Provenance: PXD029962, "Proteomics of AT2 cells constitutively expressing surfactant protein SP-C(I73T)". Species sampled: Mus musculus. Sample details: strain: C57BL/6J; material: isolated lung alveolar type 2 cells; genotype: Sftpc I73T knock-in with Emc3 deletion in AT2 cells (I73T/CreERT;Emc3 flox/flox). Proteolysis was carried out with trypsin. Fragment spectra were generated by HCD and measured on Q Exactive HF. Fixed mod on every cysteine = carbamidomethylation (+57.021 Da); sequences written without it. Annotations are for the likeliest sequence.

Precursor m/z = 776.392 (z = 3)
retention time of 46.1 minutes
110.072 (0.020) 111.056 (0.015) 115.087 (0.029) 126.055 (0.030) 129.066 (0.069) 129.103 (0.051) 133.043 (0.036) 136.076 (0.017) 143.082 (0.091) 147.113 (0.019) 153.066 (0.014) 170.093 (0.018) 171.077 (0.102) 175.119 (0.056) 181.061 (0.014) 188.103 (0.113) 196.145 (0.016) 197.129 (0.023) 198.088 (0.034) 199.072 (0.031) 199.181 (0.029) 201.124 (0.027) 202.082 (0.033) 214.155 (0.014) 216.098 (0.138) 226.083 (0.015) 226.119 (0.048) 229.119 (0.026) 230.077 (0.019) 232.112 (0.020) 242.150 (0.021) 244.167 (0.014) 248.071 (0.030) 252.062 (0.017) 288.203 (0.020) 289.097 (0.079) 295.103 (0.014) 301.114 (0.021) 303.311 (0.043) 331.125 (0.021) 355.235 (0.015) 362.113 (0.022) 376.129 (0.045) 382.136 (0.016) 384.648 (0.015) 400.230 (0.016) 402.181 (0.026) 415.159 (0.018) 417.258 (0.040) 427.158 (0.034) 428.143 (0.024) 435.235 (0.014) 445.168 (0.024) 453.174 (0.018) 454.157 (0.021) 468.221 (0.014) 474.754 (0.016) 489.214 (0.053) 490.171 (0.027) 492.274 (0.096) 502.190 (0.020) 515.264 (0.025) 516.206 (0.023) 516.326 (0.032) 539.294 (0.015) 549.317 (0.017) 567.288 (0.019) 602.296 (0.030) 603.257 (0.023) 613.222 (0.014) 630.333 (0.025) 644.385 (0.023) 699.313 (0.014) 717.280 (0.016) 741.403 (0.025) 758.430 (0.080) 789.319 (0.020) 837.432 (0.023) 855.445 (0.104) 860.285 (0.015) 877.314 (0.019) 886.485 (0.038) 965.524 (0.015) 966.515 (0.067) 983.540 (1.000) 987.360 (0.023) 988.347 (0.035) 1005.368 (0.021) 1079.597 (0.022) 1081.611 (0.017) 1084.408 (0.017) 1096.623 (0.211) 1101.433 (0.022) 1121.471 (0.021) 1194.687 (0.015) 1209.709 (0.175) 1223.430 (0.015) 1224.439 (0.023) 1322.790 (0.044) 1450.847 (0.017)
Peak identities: y1 = 147.113 | y3 = 417.258 | y4 = 516.326 | y5 = 644.385 | y6 = 758.430 | y7 = 886.485 | y8 = 983.540 | y8++ = 492.274 | y9 = 1096.623 | y10 = 1209.709 | y11 = 1322.790 | y12 = 1450.847 | b2 = 216.098 | b4 = 445.168 | b5 = 516.206 | b7 = 717.280 | b8 = 877.314 | b9 = 1005.368 | y1-H2O = 129.103 | y3-NH3 = 400.230 | y6-NH3 = 741.403 | y7-NH3++ = 435.235 | y8-NH3 = 966.515 | y9-NH3 = 1079.597 | b2-H2O = 198.088 | b2-NH3 = 199.072 | b4-H2O = 427.158 | b4-NH3 = 428.143 | b6-NH3 = 613.222 | b8-NH3 = 860.285 | b9-H2O = 987.360 | b9-NH3 = 988.347 | b10-NH3 = 1101.433 | a2 = 188.103 | int NS = 202.082 | int QI-CO = 214.155 | int PQ = 226.119 | int ND = 230.077 | int QI = 242.150 | int SC = 248.071 | int CQ = 289.097 | int NDA = 301.114 | int TND = 331.125 | int QII = 355.235 | int NSC = 362.113 | int SCQ = 376.129 | int CQI = 402.181 | int NDAN = 415.159 | int PQNQ = 468.221 | int SCQI = 489.214 | int NSCQ = 490.171 | int CQII = 515.264 | int PQNQV = 567.288 | Imm-C(cam) = 133.043
Match: NTNDANSCQIIIPQNQVNRK
Assignment confidence: 0.99
PTMs: only the fixed ones | Molecular formula: C94H159N33O34S | Monoisotopic mass: 2326.1448 Da | Matched intensity: 72% | Bond coverage: 15 of 19 | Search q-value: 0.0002 | Measured neutral mass: 2326.154 Da | Residues the ladder does not order: N1-T2, N3-D4, N6-S7, N18-R19